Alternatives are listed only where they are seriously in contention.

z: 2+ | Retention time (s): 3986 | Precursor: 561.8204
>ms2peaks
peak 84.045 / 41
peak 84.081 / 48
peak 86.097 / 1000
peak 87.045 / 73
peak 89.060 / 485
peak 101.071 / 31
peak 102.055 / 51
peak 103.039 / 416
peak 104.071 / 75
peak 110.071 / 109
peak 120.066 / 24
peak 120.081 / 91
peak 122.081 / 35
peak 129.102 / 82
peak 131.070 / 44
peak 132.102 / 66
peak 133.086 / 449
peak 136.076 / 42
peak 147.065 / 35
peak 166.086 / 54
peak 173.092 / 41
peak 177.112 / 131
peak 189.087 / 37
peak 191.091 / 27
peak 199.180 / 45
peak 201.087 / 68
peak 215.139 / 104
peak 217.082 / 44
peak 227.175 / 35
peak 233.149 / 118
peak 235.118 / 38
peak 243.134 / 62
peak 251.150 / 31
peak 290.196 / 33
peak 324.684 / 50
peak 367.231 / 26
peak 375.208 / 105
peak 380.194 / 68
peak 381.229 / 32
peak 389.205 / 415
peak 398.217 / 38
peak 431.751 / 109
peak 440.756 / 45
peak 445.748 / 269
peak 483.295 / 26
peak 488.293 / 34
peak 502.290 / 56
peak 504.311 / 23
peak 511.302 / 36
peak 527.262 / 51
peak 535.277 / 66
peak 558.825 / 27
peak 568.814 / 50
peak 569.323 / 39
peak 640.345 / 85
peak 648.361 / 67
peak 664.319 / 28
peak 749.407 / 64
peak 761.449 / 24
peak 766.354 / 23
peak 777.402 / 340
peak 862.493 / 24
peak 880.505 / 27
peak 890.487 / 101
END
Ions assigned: 120.066 = y1 +T, 233.149 = y2 +I, 483.295 = y4 +HI, 880.505 = y7 +HFI, 440.756 = y7 2+, 243.134 = b2 +IE, 380.194 = b3 +H, 527.262 = b4 +F, 640.345 = b5 +I, 777.402 = b6 +H, 389.205 = b6 2+, 890.487 = b7 +I, 445.748 = b7 2+, 502.290 = b8 2+ +I, 102.055 = y1-H2O, 862.493 = y7-H2O, 431.751 = y7-H2O 2+, 215.139 = a2, 749.407 = a6, 199.180 = internal II-CO, 227.175 = internal II, 251.150 = internal IH, 398.217 = internal HFI, 511.302 = internal FIHI, 535.277 = internal HFIH, 84.045 = Imm-E-H2O, 86.097 = Imm-L/I, 110.071 = Imm-H, 120.081 = Imm-F
Putative peptide: IEHFIHIIT 75%; alternatively IEHFIHLIT 25%

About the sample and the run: Organism: Homo sapiens. Sample details: strain: HMy2.C1R transfected with HLA-B*40:02; material: B lymphoblastoid cells; extract: HLA class I-bound peptides (W6/32 immunoaffinity, acid elution). Which protease was used? None; the peptides were measured undigested. The instrument was Q Exactive, and the fragmentation method was HCD.